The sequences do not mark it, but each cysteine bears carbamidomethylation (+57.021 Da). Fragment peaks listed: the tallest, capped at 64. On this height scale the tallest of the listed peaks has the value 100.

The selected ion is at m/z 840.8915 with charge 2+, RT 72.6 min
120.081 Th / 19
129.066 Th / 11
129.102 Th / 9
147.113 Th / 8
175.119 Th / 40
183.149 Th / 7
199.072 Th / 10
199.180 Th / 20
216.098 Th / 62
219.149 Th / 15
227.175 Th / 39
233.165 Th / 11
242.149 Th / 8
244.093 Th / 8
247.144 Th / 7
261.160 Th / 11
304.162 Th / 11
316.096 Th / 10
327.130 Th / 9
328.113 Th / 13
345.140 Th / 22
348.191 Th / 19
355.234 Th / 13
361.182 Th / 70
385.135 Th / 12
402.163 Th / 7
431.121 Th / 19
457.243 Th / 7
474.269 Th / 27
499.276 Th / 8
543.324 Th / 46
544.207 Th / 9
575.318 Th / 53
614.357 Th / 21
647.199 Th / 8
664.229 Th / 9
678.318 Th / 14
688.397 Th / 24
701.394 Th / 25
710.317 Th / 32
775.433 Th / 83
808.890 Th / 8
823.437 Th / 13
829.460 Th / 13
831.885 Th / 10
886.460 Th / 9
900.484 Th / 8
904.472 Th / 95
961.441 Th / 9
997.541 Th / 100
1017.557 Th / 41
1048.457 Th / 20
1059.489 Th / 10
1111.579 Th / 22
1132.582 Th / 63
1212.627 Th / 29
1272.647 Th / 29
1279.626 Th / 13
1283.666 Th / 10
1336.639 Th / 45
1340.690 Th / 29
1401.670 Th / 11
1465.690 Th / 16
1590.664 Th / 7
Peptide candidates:
1) TNEGM(+15.99)DLESLTIGER	99%
Mods: oxidation on M5 | Calculated mass: 1679.7672 Da | Mass error: +0.7 ppm | Backbone bonds with an ion: 13 of 14 | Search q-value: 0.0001 | Observed mass: 1679.768 Da
Fragment ions:
* 175.119 = y1
* 199.072 = b2-NH3
* 216.098 = b2
* 244.093 = int(NE)
* 304.162 = y2
* 327.130 = b3-H2O
* 328.113 = b3-NH3
* 345.140 = b3
* 361.182 = y3
* 385.135 = b4-NH3
* 402.163 = b4
* 457.243 = y4-NH3
* 474.269 = y4
* 575.318 = y5
* 647.199 = b6-NH3
* 664.229 = b6
* 688.397 = y6
* 775.433 = y7
* 808.890 = precursor-CH4SO 2+
* 831.885 = precursor-H2O 2+
* 886.460 = y8-H2O
* 904.472 = y8
* 1017.557 = y9
* 1132.582 = y10
* 1272.647 = y12-CH4SO
* 1279.626 = y11
* 1336.639 = y12
* 1465.690 = y13
Probably mixed in: LLIGATNPAQSAPGTIR, charge 2, m/z 840.48; its peaks: b2 227.175, y5 543.324, y7 701.394, y9 900.484, y10 997.541, y11 1111.579, y12 1212.627, y13 1283.666, y14 1340.690

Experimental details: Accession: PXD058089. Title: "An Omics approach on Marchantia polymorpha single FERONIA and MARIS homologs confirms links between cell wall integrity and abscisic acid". Species of origin: Marchantia polymorpha. Sample details: run type: fraction series; material: thallus with rhizoids; pooled conditions: Tak-1, Tak-2, Mpfer-1, Mpmri-1; extract: strong cation exchange fractionation; fraction: SCX fraction 5. Proteolysis: trypsin. Mass spectrometer: Q Exactive Plus. Fragmentation method: HCD.